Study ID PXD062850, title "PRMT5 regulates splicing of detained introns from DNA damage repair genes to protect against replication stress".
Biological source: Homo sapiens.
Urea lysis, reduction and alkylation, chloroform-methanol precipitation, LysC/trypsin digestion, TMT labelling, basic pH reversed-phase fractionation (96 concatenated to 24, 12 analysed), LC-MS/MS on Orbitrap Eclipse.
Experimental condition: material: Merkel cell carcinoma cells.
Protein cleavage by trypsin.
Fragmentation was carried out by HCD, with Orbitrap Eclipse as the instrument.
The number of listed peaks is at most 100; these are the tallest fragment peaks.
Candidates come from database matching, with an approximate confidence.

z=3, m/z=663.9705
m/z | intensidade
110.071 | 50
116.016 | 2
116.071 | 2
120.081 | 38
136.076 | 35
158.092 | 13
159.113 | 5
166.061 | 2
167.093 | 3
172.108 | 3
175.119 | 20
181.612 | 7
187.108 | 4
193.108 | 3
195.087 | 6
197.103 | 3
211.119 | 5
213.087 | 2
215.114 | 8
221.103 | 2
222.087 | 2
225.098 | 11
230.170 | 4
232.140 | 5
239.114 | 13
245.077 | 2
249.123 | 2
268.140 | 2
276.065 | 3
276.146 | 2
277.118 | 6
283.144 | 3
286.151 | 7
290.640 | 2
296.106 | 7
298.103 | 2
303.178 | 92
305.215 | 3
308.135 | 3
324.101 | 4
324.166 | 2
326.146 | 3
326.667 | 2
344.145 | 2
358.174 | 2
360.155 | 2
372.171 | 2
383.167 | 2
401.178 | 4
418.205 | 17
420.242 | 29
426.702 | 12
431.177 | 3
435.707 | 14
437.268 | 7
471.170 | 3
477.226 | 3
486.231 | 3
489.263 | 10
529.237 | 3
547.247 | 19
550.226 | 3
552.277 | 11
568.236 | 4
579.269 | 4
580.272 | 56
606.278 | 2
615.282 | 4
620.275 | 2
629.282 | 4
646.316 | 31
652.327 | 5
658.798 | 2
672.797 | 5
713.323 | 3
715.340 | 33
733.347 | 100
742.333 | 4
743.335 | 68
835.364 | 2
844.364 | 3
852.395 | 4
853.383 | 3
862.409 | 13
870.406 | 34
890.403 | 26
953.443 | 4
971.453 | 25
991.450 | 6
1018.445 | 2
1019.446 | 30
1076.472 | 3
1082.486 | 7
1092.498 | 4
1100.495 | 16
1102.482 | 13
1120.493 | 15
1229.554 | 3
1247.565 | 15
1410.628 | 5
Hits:
  [TMTpro]-DC[Carbamidomethyl]YFETHSVEDAGR, 99%
PTMs: a TMTpro tag on the N-terminus and carbamidomethylation on C2; Calculated mass: 1988.8859 Da; Precursor mass error: +1.9 ppm; Intensity explained: 91%; Bond coverage: 13 of 13; From protein: Tetratricopeptide repeat protein 5 (TTC5, Q8N0Z6); Protein positions: 28-41; Species: Homo sapiens; Precursor neutral mass: 1988.890 Da; Stretches of unproven order: none
Fragment matches: y(7) (733.347), y(3) (303.178), b(3) (743.335), b(2) (580.272), imm(H) (110.071), imm(F) (120.081), imm(Y) (136.076), y(8) (870.406), a(3) (715.340), y(6) (646.316), b(5) (1019.446), b(1) (420.242), b(4) (890.403), y(9) (971.453), y(1) (175.119), y(5) (547.247), y(4) (418.205), y(10) (1100.495), b(6) (1120.493), y(11) (1247.565), y(8)(2+) (435.707), internal TH (239.114), a(4) (862.409), b(6)-18 (1102.482), y(1)-17 (158.092), y(8)-18(2+) (426.702), internal HS (225.098), a(2) (552.277), y(2)-17 (215.114), y(3)-17 (286.151), y(10)-18 (1082.486), internal C[Carbamidomethyl]Y-28 (296.106), internal FE (277.118), a(5) (991.450), internal TH-28 (211.119), y(12) (1410.628), internal SV-28 (159.113), b(8)(2+) (672.797), y(2) (232.140), y(4)-17 (401.178), y(9)-18 (953.443), internal C[Carbamidomethyl]Y (324.101), y(8)-18 (852.395), b(7)(2+) (629.282), internal SV (187.108), y(11)-18(2+) (615.282), a(6) (1092.498), y(9)-18(2+) (477.226), internal SVED (431.177), y(9)(2+) (486.231), internal THS-18 (308.135), internal THS (326.146), tag ion (305.215), internal HS-28 (197.103), y(5)-18 (529.237), y(11)-18 (1229.554), b(11)(2+) (844.364), b(9)-18(2+) (713.323), internal C[Carbamidomethyl]YF (471.170), y(8)-17 (853.383), b(7)-18(2+) (620.275), internal ED (245.077), b(11)-18(2+) (835.364), internal FE-28 (249.123), internal TH-18 (221.103), internal HSV (324.166), internal VED (344.145), y(7)-18(2+) (358.174)